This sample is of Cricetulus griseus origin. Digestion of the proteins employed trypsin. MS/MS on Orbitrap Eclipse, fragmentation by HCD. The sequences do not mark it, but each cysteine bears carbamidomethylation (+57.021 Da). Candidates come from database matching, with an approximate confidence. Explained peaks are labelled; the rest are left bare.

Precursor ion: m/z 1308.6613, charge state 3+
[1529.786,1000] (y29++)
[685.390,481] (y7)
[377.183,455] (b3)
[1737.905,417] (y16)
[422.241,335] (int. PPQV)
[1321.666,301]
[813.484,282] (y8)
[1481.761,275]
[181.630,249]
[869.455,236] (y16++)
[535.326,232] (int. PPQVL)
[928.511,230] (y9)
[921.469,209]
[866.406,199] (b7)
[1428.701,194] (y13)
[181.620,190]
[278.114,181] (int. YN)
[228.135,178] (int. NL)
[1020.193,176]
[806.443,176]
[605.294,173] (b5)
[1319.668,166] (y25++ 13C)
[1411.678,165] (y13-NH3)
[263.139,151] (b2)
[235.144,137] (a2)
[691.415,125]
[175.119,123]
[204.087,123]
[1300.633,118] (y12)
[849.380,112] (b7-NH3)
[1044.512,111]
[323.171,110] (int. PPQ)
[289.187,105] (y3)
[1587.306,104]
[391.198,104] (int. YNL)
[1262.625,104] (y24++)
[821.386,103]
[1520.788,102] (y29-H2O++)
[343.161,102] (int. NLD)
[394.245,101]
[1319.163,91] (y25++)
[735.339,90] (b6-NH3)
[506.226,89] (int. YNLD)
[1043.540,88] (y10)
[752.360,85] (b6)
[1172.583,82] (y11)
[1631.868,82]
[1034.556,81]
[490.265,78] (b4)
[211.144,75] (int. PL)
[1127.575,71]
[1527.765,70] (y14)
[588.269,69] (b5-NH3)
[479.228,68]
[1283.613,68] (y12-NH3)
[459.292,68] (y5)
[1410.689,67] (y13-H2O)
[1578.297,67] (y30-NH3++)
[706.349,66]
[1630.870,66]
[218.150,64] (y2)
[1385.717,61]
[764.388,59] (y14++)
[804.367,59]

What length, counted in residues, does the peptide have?
36 residues long.

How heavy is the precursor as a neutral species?
Mass (neutral) 3922.962 Da, computed as (m/z − 1.00728) × 3.

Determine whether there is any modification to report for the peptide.
Nope.

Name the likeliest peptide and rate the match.
- VYNLDFNPPQVLGVDDITGEPLVQQEDDKPEAVAAK | secure

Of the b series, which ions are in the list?
b2, b3, b4, b5, b6 and b7.

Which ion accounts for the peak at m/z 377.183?
The m/z 377.183 peak is b3, meaning the first 3 residues (VYN), charge 1+.

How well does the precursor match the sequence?
The theoretical value, m/z 1308.6565, yields a relative error of +3.7 ppm.

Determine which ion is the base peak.
At m/z 1529.786 the ion is y29++, which denotes the last 29 residues (PPQVLGVDDITGEPLVQQEDDKPEAVAAK), charge 2+.